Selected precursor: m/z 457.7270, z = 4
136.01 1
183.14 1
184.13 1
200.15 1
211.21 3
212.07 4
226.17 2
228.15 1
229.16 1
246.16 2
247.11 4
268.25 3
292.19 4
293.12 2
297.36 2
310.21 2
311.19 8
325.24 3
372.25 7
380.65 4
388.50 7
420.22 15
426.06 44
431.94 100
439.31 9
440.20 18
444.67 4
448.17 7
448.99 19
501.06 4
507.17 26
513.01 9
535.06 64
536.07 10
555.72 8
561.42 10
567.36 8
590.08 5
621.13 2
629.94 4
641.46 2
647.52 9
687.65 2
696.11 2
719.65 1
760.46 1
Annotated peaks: y11 3+ = 431.94, y9 2+ or b4 = 535.06, y11-H2O 3+ = 426.06, a4 or y13-H2O 3+ = 507.17, b3 = 420.22, y11 2+ = 647.52, y13 3+ = 513.01, y3-H2O = 372.25, b2 = 292.19
Call: YKQDPQSYKDNAKDK (confident)
Formula: C79H122N22O28; Monoisotopic mass: 1826.8799 Da; Intensity explained: 62%; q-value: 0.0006; Protein: Uncharacterized protein (NWMN_1645, A0A0H3K8U0); Residues: 38-52; Protein's organism: Staphylococcus aureus; Precursor neutral mass: 1826.879 Da; Residues whose order the peaks leave open: Y1-K2, P5-K15

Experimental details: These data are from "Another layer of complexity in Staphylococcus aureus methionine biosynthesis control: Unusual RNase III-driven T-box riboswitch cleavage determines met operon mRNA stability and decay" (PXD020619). Sample origin: Staphylococcus aureus subsp. aureus str. Newman. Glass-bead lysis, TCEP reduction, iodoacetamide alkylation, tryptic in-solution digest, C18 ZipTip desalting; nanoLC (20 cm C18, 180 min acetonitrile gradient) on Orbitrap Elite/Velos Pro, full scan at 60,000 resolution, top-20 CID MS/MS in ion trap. enzyme=trypsin. Fragments were measured at unit resolution, so match them within 0.5 m/z.